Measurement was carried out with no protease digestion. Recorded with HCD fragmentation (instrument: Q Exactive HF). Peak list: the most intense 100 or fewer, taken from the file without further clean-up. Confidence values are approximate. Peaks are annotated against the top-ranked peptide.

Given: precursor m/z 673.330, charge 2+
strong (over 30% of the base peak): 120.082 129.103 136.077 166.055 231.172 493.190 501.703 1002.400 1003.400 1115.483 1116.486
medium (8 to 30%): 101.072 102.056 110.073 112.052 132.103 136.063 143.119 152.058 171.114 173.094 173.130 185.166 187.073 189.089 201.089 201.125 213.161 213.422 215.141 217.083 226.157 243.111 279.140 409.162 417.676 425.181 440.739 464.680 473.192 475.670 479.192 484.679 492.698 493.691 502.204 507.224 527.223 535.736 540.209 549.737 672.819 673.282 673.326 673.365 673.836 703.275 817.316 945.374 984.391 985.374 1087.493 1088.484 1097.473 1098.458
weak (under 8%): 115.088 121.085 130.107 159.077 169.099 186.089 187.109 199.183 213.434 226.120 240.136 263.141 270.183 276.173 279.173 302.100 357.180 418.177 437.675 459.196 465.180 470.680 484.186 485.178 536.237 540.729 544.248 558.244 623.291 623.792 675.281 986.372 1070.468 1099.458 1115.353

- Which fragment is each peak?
  132.103 -> y1, 231.172 -> y2, 187.073 -> b2, 425.181 -> b4, 540.209 -> b5, 703.275 -> b6, 817.316 -> b7, 409.162 -> b7(2+), 945.374 -> b8, 473.192 -> b8(2+), 1002.400 -> b9, 501.703 -> b9(2+), 1115.483 -> b10, 558.244 -> b10(2+), 213.161 -> y2-18, 464.680 -> b8-17(2+), 984.391 -> b9-18, 985.374 -> b9-17, 492.698 -> b9-18(2+), 493.190 -> b9-17(2+), 1097.473 -> b10-18, 1098.458 -> b10-17, 549.737 -> b10-17(2+), 159.077 -> a2, 675.281 -> a6, 1087.493 -> a10, 673.326 -> precursor(2+), 143.119 -> int GL-28, 171.114 -> int GL, 186.089 -> int QG, 189.089 -> int TD-28, 217.083 -> int TD, 243.111 -> int NQ, 270.183 -> int GLV, 101.072 -> immonium Q, 102.056 -> immonium E, 110.073 -> immonium H, 136.077 -> immonium Y, 465.180 -> b8-17(2+) iso1, 493.691 -> b9-17(2+) iso1, 502.204 -> b9(2+) iso1, 673.836 -> precursor(2+) iso1, 986.372 -> b9-17 iso1, 1003.400 -> b9 iso1, 1088.484 -> a10 iso1, 1099.458 -> b10-17 iso1, 1116.486 -> b10 iso1

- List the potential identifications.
  GEHTDYNQGLVL
How sure: 0.99